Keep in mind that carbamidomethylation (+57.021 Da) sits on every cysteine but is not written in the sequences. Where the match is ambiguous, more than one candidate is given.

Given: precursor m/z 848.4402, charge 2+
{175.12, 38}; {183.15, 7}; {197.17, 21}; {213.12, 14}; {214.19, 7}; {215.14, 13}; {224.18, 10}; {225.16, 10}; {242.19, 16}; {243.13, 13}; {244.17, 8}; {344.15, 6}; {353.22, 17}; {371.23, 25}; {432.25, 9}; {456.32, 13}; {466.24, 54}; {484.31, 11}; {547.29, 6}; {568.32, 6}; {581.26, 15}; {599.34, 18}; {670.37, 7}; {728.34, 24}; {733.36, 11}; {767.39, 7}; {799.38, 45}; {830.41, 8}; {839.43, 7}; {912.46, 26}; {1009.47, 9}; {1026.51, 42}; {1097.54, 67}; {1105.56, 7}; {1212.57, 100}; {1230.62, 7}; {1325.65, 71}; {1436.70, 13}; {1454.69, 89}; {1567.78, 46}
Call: KLEIDANLAFDQYR
Assignment confidence: confident, 99%
Calculated monoisotopic mass: 1694.8628 Da
Explained intensity: 84%
Bonds covered: 11 of 13
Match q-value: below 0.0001
Protein: F-actin-capping protein subunit beta (732972, Q1HPW1)
Species: Bombyx mori
Stretches of unproven order: F10-D11, Q12-Y13
Explained peaks:
{175.12, 38} <y1>; {183.15, 7} <none>; {197.17, 21} <none>; {213.12, 14} <none>; {214.19, 7} <a2>; {215.14, 13} <internal LE-CO>; {224.18, 10} <b2-H2O>; {225.16, 10} <b2-NH3>; {242.19, 16} <b2>; {243.13, 13} <internal LE>; {244.17, 8} <none>; {344.15, 6} <none>; {353.22, 17} <b3-H2O>; {371.23, 25} <b3>; {432.25, 9} <none>; {456.32, 13} <a4>; {466.24, 54} <y3>; {484.31, 11} <b4>; {547.29, 6} <none>; {568.32, 6} <none>; {581.26, 15} <none>; {599.34, 18} <b5>; {670.37, 7} <b6>; {728.34, 24} <y5>; {733.36, 11} <none>; {767.39, 7} <b7-NH3>; {799.38, 45} <y6>; {830.41, 8} <none>; {839.43, 7} <none>; {912.46, 26} <y7>; {1009.47, 9} <y8-NH3>; {1026.51, 42} <y8>; {1097.54, 67} <y9>; {1105.56, 7} <none>; {1212.57, 100} <y10>; {1230.62, 7} <none>; {1325.65, 71} <y11>; {1436.70, 13} <none>; {1454.69, 89} <y12>; {1567.78, 46} <y13>

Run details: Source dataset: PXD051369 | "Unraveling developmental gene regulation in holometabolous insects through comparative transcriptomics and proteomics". The sample originates from Bombyx mori. Conditions of this sample: material: whole animal; time: pupa, day 3 post-pupation; stage: pupa. Protein cleavage by trypsin. The peptide ions were fragmented by HCD; the mass spectrometer was Orbitrap Exploris 480.